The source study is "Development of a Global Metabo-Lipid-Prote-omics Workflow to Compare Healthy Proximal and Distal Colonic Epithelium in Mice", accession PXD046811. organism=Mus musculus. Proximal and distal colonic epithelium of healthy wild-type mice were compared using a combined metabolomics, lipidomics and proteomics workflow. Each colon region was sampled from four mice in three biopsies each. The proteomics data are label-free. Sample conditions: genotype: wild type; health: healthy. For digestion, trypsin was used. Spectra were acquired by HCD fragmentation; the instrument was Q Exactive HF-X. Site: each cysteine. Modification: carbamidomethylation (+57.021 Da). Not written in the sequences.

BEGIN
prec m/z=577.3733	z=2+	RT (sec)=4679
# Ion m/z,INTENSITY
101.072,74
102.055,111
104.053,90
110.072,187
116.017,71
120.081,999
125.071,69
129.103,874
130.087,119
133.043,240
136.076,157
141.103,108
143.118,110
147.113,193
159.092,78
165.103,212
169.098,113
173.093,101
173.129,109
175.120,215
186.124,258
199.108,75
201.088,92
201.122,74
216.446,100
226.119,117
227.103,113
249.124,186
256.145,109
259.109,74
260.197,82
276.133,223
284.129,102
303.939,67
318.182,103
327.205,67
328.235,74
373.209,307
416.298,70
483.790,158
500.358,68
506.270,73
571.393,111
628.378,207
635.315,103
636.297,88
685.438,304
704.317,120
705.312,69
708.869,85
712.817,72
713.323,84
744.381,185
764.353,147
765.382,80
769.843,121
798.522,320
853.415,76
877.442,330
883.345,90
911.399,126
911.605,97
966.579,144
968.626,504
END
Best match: GKGLLNAIVIR (prob. 0.99)
Chemical formula: C52H96N16O13
Calculated monoisotopic mass: 1152.7343 Da
Share of listed intensity explained: 20%
Cleavages seen: 7 of 10
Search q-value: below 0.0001
Source protein: Ornithine aminotransferase, mitochondrial (Oat, P29758)
Residues: 373-383
Taxon: Mus musculus
Peak assignments: b2-NH3 169.098, y1 175.120, b2 186.124, b3-NH3 226.119, y4 500.358, y5 571.393, y6 685.438, y7 798.522, y8 911.605, y9 968.626